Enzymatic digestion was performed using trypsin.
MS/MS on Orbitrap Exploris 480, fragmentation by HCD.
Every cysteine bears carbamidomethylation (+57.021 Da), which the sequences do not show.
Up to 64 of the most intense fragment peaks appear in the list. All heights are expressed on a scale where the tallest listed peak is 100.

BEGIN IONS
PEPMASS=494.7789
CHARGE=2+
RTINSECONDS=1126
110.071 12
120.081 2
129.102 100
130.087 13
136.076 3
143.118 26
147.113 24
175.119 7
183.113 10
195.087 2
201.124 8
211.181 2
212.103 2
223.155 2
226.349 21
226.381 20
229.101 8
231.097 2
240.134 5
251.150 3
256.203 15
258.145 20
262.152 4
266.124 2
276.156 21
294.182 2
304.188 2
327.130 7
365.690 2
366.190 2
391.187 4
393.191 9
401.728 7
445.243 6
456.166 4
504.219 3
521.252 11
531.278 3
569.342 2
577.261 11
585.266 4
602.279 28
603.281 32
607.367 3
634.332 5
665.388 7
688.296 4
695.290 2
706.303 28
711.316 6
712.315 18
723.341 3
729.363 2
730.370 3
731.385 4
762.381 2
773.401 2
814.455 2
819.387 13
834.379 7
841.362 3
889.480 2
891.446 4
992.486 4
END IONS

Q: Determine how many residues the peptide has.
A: 8 amino acid residues.

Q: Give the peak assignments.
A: 147.113 y1 | 276.156 y2 | 665.388 y5 | 401.728 y6^2 | 889.480 y7 | 445.243 y7^2 | 129.102 y1-H2O | 130.087 y1-NH3 | 258.145 y2-H2O | 110.071 immonium H | 136.076 immonium Y

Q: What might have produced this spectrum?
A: VSHYLLEK [99%]

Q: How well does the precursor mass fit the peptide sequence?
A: We calculate m/z 494.7767, so the error is +4.4 ppm.

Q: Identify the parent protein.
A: Unconventional myosin-VI (MYO6, Q9UM54), residues 225 to 232.

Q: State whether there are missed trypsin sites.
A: There are none.

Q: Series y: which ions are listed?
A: y1, y2, y5, y6 and y7.